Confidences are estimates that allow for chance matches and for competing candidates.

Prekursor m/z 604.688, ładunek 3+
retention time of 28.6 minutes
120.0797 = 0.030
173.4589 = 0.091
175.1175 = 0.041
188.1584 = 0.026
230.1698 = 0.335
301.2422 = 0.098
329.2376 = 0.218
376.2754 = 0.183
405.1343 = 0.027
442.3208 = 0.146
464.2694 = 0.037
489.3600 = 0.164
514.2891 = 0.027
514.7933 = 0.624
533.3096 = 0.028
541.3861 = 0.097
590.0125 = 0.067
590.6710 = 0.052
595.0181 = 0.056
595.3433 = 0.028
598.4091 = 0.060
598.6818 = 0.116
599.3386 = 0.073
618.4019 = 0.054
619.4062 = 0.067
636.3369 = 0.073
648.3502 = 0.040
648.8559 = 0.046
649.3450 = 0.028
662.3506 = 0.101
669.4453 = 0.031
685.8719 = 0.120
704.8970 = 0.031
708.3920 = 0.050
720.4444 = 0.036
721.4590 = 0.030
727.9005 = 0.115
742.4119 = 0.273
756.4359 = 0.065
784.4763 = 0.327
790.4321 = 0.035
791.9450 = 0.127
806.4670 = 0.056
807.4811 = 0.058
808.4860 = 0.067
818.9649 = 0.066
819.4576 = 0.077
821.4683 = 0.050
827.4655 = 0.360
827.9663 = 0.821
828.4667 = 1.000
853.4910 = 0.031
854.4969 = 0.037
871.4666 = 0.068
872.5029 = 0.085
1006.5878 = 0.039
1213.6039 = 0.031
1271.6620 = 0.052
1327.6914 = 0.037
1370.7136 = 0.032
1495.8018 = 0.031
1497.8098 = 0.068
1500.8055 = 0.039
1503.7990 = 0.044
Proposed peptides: no confident match
Observed mass: 1811.042 Da

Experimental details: The specimen is from Arabidopsis thaliana. Sample conditions: material: seedling. Cleaved with trypsin. The instrument was Q Exactive, and the fragmentation method was HCD.